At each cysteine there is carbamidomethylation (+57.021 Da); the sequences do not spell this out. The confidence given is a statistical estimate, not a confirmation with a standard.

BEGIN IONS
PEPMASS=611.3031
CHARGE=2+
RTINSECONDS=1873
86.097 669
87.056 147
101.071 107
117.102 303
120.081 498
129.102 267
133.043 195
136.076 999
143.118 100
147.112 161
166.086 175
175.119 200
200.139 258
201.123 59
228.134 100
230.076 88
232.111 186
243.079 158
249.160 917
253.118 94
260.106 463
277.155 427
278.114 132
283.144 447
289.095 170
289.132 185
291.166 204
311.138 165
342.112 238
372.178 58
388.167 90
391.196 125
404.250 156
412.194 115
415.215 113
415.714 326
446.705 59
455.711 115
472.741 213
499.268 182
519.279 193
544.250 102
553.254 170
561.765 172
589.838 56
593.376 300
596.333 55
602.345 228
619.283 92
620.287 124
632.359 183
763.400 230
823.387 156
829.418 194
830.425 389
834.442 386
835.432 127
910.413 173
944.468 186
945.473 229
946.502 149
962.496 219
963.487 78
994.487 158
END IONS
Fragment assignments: y1 at 147.112; y3 at 291.166; y4 at 404.250; y5 at 519.279; y6 at 632.359; y7 at 763.400; y8 at 834.442; y9 at 962.496; y10 2+ at 561.765; b2 at 260.106; b3 at 388.167; y1-H2O at 129.102; y9-NH3 at 945.473; y9-H2O 2+ at 472.741; y10-NH3 2+ at 553.254; a2 at 232.111; L/I immonium at 86.097; Q immonium at 101.071; C(cam) immonium at 133.043
ID: VCQAMIDISGK
Certainty: 0.99
Theoretical neutral mass: 1220.5893 Da
Error: +1.9 ppm
Matched intensity: 32%
Bond coverage: 9 of 10
From protein: Phosphatidylinositol-4,5-bisphosphate 4-phosphatase (PSYICH_LOCUS8245, A0A9P0GE51)
Organism: Psylliodes chrysocephalus
Observed mass: 1220.592 Da
Stretches of unproven order: S9-G10

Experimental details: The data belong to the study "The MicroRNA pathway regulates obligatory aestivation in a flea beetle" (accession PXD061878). Sample organism: Psylliodes chrysocephalus. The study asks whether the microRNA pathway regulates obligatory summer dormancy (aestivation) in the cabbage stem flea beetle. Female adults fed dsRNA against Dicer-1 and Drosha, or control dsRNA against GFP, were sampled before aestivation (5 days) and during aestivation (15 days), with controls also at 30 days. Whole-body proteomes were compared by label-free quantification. Conditions of this sample: material: whole body, adult females (pool of 4). Protease used: trypsin. Note that the data were acquired on Q Exactive with HCD fragmentation.